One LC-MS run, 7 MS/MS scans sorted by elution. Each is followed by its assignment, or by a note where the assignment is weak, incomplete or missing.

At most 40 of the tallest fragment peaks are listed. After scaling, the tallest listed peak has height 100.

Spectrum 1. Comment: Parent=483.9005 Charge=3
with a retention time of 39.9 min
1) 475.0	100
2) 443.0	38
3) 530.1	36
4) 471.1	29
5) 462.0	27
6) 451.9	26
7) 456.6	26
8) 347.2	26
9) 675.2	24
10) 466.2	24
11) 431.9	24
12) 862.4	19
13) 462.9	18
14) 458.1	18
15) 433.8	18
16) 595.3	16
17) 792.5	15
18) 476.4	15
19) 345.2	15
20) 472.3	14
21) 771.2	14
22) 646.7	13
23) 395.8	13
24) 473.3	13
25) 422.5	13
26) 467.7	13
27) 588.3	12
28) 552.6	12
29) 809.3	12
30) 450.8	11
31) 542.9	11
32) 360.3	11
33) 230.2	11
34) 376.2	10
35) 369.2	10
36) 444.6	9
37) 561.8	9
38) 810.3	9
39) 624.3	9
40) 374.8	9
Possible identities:
1) (tmt)-DIDEC(cam)LQN(deam)GR - strong
Formula: C55[13C]4H97N16[15N]O23S; Protein's organism: Homo sapiens; Order not shown by the fragments: I2-E4, N8-R10
What each peak is: b1 = 345.2, y3 = 347.2, y6^2 = 374.8, b5^2 = 431.9, y4 = 475.0, b7^2 = 552.6, y5 = 588.3, b5 = 862.4

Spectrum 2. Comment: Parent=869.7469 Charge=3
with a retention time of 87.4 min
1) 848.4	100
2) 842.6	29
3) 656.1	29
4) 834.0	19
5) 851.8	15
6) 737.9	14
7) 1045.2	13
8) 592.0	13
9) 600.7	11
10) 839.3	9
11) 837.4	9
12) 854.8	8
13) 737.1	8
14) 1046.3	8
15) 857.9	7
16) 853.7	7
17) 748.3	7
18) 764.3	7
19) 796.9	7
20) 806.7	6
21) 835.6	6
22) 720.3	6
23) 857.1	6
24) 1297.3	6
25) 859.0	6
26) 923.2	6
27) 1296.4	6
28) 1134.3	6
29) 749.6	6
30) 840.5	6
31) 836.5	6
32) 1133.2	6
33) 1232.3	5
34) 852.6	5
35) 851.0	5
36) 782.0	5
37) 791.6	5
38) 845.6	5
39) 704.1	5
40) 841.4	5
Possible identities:
1) (tmt)-GLC(cam)TSPAEHQYFM(ox)TEYVATR as its M+1 isotope - moderate
What each peak is: y5-17 or b9^2 = 592.0, b10^2 = 656.1, b11^2 = 737.1, b5 = 748.3, y13-17^2 or y13-18^2 = 837.4, y7 = 839.3, y7 13C = 840.5, b8 = 1045.2, b8 13C = 1046.3, y10 = 1296.4

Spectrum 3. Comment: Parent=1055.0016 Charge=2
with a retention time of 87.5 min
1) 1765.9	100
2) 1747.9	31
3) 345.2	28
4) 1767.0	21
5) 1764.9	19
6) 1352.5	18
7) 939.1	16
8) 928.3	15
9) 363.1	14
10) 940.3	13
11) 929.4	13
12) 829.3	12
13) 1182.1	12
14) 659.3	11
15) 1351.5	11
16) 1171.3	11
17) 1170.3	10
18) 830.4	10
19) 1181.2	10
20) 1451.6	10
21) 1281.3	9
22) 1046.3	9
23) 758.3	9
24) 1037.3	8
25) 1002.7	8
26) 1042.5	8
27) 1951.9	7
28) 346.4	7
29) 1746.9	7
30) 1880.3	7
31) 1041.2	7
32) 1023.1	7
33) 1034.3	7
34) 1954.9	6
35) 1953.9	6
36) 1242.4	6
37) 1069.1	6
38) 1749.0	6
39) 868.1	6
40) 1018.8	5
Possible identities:
1) (tmt)-N(deam)GQEVAVLEASSSEDMGR - very strong
Formula: C82[13C]4H142N23[15N]O35S; Protein's organism: Homo sapiens; Order not shown by the fragments: G2-E4, L8-E9, S11-D15, M16-R18
What each peak is: b1 = 345.2, y3 = 363.1, b4 = 659.3, b5 = 758.3, b6 = 829.3, y8 = 868.1, b7 = 928.3, y9 = 939.1, b9 = 1170.3, y11 = 1181.2, y13 = 1351.5, b15 = 1746.9, y17 = 1764.9

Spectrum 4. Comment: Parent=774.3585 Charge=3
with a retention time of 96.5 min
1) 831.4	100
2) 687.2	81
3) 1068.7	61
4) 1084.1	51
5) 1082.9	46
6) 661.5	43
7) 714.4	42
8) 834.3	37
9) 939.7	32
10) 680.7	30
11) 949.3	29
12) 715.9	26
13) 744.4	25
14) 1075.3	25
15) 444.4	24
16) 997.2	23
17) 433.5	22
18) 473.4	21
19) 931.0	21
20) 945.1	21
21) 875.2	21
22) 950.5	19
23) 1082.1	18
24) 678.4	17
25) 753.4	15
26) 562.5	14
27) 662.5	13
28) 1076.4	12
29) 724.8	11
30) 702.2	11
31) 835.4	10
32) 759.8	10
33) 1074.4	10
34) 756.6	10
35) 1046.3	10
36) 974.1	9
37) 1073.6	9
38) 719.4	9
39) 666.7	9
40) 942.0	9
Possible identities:
1) (tmt)-VDENFDC(cam)VEADDVEGK(tmt) with a sodium ion in place of a proton (+21.982 Da); the site is not settled - strong
Protein's organism: Homo sapiens
What each peak is: y2 = 433.5, b2 = 444.4, y3 = 562.5, y4 = 661.5, y4 13C = 662.5, b4 or y10^2 = 687.2, y11^2 = 744.4, b11-18^2 = 753.4, b5 = 834.3, b5 13C = 835.4, y13^2 = 875.2, y14^2 = 939.7, b14^2 = 945.1, b6 = 949.3, y15^2 = 997.2

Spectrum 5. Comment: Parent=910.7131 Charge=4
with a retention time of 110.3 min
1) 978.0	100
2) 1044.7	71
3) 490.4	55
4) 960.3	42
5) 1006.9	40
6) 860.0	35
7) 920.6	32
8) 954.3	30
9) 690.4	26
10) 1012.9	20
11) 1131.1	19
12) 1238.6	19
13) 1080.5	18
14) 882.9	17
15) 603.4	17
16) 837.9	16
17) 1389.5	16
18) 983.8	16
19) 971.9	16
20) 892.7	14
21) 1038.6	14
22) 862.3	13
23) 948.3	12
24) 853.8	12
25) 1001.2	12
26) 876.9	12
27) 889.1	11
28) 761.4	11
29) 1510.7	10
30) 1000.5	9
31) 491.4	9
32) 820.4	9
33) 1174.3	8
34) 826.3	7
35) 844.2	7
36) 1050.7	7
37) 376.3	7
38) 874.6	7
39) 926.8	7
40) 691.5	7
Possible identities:
1) (tmt)-FQDSEFSSSQGEDEK(tmt)TSQTSLTASINK(tmt) as its M+1 isotope - very strong
Formula: C146[13C]12H251N36[15N]3O58; Protein's organism: Homo sapiens; Order not shown by the fragments: F1-D13, E14-K15, S17-Q18, T19-L21, A23-S24
What each peak is: y1 = 376.3, y2 = 490.4, y2 13C = 491.4, y3 = 603.4, y4 or b4-17 = 690.4, y5 = 761.4, y6 = 862.3, y14^2 = 983.8, y8-18 = 1044.7, b15^2 = 1080.5, b16^2 = 1131.1, b18^2 = 1238.6, b21^2 = 1389.5

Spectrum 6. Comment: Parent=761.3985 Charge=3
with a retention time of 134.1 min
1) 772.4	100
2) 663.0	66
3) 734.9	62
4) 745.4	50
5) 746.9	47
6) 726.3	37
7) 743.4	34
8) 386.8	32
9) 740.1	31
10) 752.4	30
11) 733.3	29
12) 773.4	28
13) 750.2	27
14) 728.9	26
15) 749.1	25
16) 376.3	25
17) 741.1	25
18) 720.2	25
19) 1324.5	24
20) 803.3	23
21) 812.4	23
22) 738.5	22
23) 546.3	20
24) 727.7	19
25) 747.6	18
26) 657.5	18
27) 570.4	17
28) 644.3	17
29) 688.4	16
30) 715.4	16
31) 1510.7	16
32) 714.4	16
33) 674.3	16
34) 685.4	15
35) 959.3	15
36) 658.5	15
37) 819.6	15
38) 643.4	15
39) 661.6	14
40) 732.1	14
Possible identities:
1) (tmt)-NLIDED(-h2o)GNNQWPEGLK(tmt) - moderate
2) (tmt)-NLIDE(-h2o)DGNNQWPEGLK(tmt) - very weak
The peaks do not settle the modification site.
What each peak is, taking the likeliest candidate: y1 = 376.3, y5^2 = 386.8, y3 = 546.3, b3 = 570.4, b10^2 = 663.0, b4 = 685.4, y11^2 = 734.9, b11-18^2 = 746.9, y5 = 772.4, y5 13C = 773.4, b10 = 1324.5, b11 = 1510.7

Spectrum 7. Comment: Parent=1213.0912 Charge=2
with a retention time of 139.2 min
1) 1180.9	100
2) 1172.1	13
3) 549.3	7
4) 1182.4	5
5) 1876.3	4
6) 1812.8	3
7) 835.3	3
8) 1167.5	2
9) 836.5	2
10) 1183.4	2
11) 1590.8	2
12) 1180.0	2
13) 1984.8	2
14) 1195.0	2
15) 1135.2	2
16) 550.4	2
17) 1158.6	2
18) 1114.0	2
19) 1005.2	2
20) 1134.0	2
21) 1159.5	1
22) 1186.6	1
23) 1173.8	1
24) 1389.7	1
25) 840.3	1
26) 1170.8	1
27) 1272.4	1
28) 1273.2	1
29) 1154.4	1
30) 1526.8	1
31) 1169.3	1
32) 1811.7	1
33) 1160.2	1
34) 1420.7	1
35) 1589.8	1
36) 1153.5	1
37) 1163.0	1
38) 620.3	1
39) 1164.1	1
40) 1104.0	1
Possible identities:
1) (tmt)-FGDYQC(cam)NSAM(ox)GISQMLK(tmt) as its M+1 isotope - moderate
What each peak is: b3 = 549.3, b3 13C = 550.4, y3 = 620.3, y5 = 835.3, b9 = 1272.4

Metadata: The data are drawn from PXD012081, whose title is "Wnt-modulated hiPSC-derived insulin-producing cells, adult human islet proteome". The biological material was derived from Homo sapiens. For digestion, trypsin was used. Acquired on Orbitrap Fusion with CID. The fragment scans are low resolution (about ±0.5 m/z).